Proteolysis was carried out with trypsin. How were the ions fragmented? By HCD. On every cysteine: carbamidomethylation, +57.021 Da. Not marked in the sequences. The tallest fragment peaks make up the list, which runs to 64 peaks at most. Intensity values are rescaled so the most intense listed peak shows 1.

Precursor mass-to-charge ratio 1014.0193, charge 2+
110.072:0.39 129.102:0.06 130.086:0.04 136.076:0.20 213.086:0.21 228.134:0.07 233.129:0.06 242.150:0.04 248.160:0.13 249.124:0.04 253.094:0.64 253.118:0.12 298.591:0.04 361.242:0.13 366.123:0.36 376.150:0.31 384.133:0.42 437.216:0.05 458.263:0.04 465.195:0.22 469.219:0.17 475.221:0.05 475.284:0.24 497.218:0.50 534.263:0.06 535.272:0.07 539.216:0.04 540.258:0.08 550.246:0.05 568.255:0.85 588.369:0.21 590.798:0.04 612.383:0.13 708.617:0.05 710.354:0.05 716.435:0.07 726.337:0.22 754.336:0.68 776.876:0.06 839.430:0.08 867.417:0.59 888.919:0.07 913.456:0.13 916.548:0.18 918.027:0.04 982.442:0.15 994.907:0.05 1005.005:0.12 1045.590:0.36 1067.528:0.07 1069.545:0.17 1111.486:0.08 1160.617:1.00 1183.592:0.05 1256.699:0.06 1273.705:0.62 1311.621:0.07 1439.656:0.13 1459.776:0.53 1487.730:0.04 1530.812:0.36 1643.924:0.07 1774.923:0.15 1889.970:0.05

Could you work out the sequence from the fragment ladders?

Converting the precursor at m/z 1014.0193 (2+) to neutral mass gives 2026.024 Da.

y series, read from the C-terminus, starting from water plus a proton (19.018):
y2 248.160: +229.142 = perhaps K + T (order unknown)
y3 361.242: +113.082 = L/I
y4 475.284: +114.042 = N
y5 588.369: +113.085 = L/I
y6 716.435: +128.066 = Q
y8 916.548: +200.113 = perhaps L/I + S, or T + V (order unknown)
y9 1045.590: +129.042 = E
y10 1160.617: +115.027 = tentatively D
y11 1273.705: +113.088 = L/I
y12 1459.776: +186.071 = W
y13 1530.812: +71.036 = A
y15 1774.923: +244.111 = perhaps F + P, or L/I + M (order unknown)
Remaining mass between the last y ion and MH+: 252.11 = an unresolved gap

b series, reading in from the N-terminus, initial value a proton (1.007):
b2 253.094: +252.087 = perhaps D + H (order unknown)
b3 384.133: +131.039 = M
b4 497.218: +113.085 = L/I
b5 568.255: +71.037 = A
b6 754.336: +186.081 = W
b7 867.417: +113.081 = L/I
b8 982.442: +115.025 = tentatively D
b9 1111.486: +129.044 = E
b11 1311.621: +200.135 = perhaps L/I + S, or T + V (order unknown)

So far the sequence reads <gap 252.087>MLAWL<gap 115.025>E<gap 200.135>QLNL<gap 229.142>, with masses in place of the unread parts. Any L could be I.

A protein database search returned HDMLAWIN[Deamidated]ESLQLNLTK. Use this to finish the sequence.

252.087 Da is HD, whose residues add up to 252.086.
115.025 Da is N[Deamidated], whose residues add up to 115.027.
200.135 Da is SL, whose residues add up to 200.116.
229.142 Da is TK, whose residues add up to 229.143.
Total: 2026.019 Da calculated, 2026.024 Da from the precursor.

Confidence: very high, 99%
Assignments: 1160.617 = y10; 568.255 = b5; 754.336 = b6; 253.094 = b2; 1273.705 = y11; 867.417 = b7; 1459.776 = y12; 497.218 = b4; 384.133 = b3; 110.072 = imm H; 1045.590 = y9; 366.123 = b3-H2O; 1530.812 = y13; 475.284 = y4; 726.337 = a6; 588.369 = y5; 916.548 = y8; 469.219 = a4; 1774.923 = y15; 982.442 = b8; 361.242 = y3; 1439.656 = b12; 248.160 = y2; 1005.005 = p-H2O 2+; 540.258 = a5; 1111.486 = b9; 716.435 = y6; 1643.924 = y14; 228.134 = int. LN; 1311.621 = b11; 776.876 = b13 2+; 129.102 = y1-H2O; 550.246 = b5-H2O; 1889.970 = y16; 458.263 = y4-NH3; 130.086 = y1-NH3; 242.150 = int. LQ